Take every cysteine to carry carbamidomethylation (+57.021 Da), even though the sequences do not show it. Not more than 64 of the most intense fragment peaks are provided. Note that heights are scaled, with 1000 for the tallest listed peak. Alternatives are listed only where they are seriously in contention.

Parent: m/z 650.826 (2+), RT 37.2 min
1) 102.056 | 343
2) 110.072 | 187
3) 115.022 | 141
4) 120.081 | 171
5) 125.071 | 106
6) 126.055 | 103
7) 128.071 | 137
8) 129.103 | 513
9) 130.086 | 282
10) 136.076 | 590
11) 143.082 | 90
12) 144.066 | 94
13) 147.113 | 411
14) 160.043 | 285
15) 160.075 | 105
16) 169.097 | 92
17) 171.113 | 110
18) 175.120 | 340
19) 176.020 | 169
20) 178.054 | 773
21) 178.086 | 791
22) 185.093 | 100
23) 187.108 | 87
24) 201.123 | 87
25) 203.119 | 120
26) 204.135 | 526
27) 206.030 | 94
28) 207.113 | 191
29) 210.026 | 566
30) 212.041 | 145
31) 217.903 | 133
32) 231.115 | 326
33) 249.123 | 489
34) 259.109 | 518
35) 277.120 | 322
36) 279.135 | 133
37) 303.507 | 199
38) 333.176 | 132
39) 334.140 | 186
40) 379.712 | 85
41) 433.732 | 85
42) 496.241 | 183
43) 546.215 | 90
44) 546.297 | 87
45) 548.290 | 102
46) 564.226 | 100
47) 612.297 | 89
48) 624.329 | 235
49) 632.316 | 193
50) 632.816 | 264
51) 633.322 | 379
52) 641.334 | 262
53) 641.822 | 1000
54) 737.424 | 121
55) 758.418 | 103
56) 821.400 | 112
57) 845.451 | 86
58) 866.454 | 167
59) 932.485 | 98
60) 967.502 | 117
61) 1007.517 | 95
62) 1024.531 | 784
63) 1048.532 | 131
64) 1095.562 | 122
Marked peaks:
102.06  immonium E
129.10  y1-H2O
130.09  y1-NH3
136.08  immonium Y
147.11  y1
178.09  a1
187.11  y2-NH3
204.14  y2
249.12  a2
259.11  b2-H2O
277.12  b2
333.18  y3
334.14  b3
433.73  y7++
496.24  y4
546.22  b5-H2O
548.29  y10++
564.23  b5
624.33  y5
641.82  parent-H2O++
737.42  y6
866.45  y7
967.50  y8
1007.52  y9-NH3
1024.53  y9
1095.56  y10
Possible identities:
  [Acetyl]-YAGTEIKYEGK (90%)
Molecular formula: C59H89N13O20 | Monoisotopic mass: 1299.6347 Da | Bond coverage: 10 of 10 | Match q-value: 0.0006

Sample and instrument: This sample is of Cohnella sp. origin. Sample conditions: strain: 56 VKM B-36720; genome: JAZDQE000000000; material: culture supernatant (secretome); extract: in-gel tryptic digest. Digestion was done with trypsin. How were the spectra acquired? On Q Exactive HF, using HCD.